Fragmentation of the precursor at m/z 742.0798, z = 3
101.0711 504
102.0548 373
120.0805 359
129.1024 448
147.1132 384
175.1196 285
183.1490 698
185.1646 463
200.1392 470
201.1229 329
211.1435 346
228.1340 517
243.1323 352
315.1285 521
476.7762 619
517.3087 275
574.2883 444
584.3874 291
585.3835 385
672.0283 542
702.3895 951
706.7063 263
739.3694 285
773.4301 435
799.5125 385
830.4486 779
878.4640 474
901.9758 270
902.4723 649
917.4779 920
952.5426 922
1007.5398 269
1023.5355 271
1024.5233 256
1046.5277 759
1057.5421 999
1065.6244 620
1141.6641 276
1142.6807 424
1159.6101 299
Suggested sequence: IPASITLAQGLLESGAGQSALAR (90%)
Mods: none | Chemical formula: C96H166N28O32 | Calculated mass: 2223.2223 Da | Mass error: -2.1 ppm | Intensity explained: 44% | Precursor neutral mass: 2223.218 Da | Residues whose order the peaks leave open: I1-P2, A3-G10, G17-Q18, S19-A22
Assignments:
101.0711 504 imm(Q)
102.0548 373 imm(E)
120.0805 359 unassigned
129.1024 448 unassigned
147.1132 384 unassigned
175.1196 285 y(1)
183.1490 698 a(2)
185.1646 463 unassigned
200.1392 470 unassigned
201.1229 329 unassigned
211.1435 346 b(2)
228.1340 517 unassigned
243.1323 352 unassigned
315.1285 521 unassigned
476.7762 619 unassigned
517.3087 275 y(5)
574.2883 444 unassigned
584.3874 291 unassigned
585.3835 385 unassigned
672.0283 542 unassigned
702.3895 951 y(7)
706.7063 263 unassigned
739.3694 285 unassigned
773.4301 435 y(8)
799.5125 385 unassigned
830.4486 779 y(9)
878.4640 474 unassigned
901.9758 270 unassigned
902.4723 649 unassigned
917.4779 920 y(10)
952.5426 922 b(10)
1007.5398 269 y(21)++
1023.5355 271 unassigned
1024.5233 256 unassigned
1046.5277 759 y(11)
1057.5421 999 unassigned
1065.6244 620 b(11)
1141.6641 276 unassigned
1142.6807 424 unassigned
1159.6101 299 y(12)

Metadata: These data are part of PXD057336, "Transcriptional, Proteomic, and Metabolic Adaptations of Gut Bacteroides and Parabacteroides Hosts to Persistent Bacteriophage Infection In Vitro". Proteolysis was carried out with trypsin. Acquired on Orbitrap Exploris 480 with HCD.